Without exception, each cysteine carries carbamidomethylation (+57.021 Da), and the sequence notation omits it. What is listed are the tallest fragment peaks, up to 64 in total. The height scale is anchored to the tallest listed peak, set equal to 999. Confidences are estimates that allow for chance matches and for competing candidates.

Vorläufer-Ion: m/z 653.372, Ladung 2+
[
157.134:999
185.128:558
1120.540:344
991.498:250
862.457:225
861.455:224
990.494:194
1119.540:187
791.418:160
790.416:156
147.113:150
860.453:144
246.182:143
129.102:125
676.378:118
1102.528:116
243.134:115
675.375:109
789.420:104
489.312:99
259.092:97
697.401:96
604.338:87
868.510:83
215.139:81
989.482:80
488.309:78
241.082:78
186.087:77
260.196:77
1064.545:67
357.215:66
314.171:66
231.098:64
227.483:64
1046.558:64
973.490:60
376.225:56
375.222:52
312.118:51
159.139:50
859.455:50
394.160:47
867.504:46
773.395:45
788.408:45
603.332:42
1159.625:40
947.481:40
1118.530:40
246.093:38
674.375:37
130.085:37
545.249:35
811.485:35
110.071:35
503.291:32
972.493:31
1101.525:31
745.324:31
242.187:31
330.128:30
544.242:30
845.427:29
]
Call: KIDKEFDAVLK, probability 90%
Chemical formula: C60H100N14O18; Matched intensity: 12%; Backbone bonds with an ion: 5 of 10; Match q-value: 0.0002; Protein: Carboxymethylenebutenolidase homolog (CMBL, A0AAA9S4I6)
Assigned peaks:
129.102	y(1)-18
130.085	y(1)-17
147.113	y(1)
242.187	b(2)
260.196	y(2)
357.215	b(3)
674.375	y(6)-18
675.375	y(6)-17
947.481	b(8)
1046.558	b(9)
1064.545	y(9)
1159.625	b(10)

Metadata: The sample under study is from Bos taurus. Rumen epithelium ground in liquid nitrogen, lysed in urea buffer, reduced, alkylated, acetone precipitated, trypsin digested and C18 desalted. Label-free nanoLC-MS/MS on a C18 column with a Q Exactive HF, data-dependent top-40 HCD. Sample conditions: strain: Holstein; material: rumen epithelium. Cleaved with trypsin. For these measurements the instrument was Q Exactive HF and fragmentation was done by HCD.